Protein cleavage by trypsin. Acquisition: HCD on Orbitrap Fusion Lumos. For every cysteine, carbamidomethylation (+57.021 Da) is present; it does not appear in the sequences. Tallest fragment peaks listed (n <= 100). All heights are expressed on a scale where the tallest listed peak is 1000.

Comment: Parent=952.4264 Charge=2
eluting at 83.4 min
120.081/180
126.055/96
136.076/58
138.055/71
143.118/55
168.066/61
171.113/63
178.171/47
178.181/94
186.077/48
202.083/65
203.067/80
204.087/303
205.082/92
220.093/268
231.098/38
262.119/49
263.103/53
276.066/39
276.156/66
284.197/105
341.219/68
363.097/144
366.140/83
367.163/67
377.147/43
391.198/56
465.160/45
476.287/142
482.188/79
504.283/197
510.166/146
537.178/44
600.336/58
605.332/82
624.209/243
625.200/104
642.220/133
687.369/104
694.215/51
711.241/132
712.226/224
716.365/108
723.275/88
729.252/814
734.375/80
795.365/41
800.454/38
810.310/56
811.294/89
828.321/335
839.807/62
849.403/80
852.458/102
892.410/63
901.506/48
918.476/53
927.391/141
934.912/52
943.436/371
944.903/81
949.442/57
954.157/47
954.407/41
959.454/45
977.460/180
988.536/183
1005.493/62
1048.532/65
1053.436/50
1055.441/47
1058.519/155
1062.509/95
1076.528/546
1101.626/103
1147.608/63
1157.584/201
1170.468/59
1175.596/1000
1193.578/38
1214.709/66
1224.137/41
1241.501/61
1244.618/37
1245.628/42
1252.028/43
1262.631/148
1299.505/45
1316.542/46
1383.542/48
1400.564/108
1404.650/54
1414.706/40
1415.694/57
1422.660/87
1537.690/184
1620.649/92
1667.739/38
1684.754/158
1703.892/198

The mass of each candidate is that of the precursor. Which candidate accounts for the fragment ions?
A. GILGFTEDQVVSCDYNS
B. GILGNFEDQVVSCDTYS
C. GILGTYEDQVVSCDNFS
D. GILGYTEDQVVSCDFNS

D fits best. Matches among the b and y ions: 6 for A, 4 for B, 22 for C and 25 for D.

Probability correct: 99%
Interpreted peaks:
y2	220.093
y3	367.163
y4	482.188
y5	642.220
y6	729.252
y7	828.321
y8	927.391
y9	1055.441
y10	1170.468
y12	1400.564
y14	1620.649
b2	171.113
b3	284.197
b4	341.219
b5	504.283
b6	605.332
b7	734.375
b8	849.403
b9	977.460
b10	1076.528
b11	1175.596
b12	1262.631
b13	1422.660
b14	1537.690
b15	1684.754
y2-H2O	202.083
y2-NH3	203.067
y4-NH3	465.160
y5-H2O	624.209
y6-H2O	711.241
y6-NH3	712.226
y7-H2O	810.310
y7-NH3	811.294
y12-NH3	1383.542
b7-H2O	716.365
b9-H2O	959.454
b10-H2O	1058.519
b11-H2O	1157.584
b12-H2O	1244.618
b13-H2O	1404.650
b15-NH3	1667.739
a2	143.118
a5	476.287
a10	1048.532
a11	1147.608
TE internal	231.098
FN internal	262.119
DF internal	263.103
CD internal	276.066
SCD internal	363.097
DFN internal	377.147
SCDF internal	510.166
CDFN internal	537.178
immonium F	120.081
immonium Y	136.076
b12-H2O M+1	1245.628